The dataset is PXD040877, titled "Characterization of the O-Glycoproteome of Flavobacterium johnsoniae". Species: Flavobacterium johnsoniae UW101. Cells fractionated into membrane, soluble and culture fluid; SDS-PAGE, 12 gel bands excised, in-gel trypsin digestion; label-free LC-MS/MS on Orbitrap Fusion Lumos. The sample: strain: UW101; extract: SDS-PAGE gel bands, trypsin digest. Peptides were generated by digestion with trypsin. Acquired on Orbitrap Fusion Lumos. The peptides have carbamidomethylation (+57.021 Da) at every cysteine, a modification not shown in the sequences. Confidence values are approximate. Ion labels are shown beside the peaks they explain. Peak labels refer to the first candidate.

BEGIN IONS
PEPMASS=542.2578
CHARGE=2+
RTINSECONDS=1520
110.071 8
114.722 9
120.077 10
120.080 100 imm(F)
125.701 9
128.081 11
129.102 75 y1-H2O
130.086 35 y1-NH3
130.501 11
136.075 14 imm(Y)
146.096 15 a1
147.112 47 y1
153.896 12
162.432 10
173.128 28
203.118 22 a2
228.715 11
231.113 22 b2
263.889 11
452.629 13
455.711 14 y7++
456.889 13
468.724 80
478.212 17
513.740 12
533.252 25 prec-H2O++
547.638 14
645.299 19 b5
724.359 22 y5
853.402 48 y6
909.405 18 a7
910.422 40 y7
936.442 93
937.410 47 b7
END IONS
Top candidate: [Delta:H(2)C(2)]-FGEERYEK
Assignment confidence: 60%
Observed mass: 1082.501 Da